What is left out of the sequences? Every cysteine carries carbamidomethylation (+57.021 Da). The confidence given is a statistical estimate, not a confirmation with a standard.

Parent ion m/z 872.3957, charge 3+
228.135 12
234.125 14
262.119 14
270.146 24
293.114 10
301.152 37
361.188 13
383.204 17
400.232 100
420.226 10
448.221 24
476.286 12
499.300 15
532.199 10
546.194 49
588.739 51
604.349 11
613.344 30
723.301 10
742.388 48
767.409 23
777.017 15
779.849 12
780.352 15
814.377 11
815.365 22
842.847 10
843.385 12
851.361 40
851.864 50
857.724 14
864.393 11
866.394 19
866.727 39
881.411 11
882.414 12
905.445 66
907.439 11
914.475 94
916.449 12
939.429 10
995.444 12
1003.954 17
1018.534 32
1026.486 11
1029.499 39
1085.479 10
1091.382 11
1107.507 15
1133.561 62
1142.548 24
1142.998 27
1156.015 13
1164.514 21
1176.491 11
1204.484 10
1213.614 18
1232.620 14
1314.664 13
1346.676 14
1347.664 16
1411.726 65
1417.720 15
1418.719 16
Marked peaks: 270.146 [b3-H2O] | 476.286 [y4] | 604.349 [y5] | 767.409 [y6] | 814.377 [y20+++] | 843.385 [y21+++] | 866.394 [precursor-H2O+++] | 866.727 [precursor-NH3+++] | 914.475 [y7] | 1029.499 [y8] | 1091.382 [b9] | 1107.507 [y18++] | 1156.015 [y19-NH3++] | 1164.514 [y19++] | 1204.484 [b10] | 1213.614 [y10] | 1314.664 [y11] | 1411.726 [y12]
Proposed sequence: SSINYENMNIPTALDFYQTSLR with a calcium ion in place of two protons (+37.947 Da); the site is not settled - 0.90
Protein's organism: Galleria mellonella

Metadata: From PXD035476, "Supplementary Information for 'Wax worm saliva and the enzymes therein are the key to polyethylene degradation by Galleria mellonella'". Organism(s): Galleria mellonella. Sample details: material: saliva; time: larva; medium: beeswax. The digesting enzyme was trypsin. MS used: Q Exactive HF.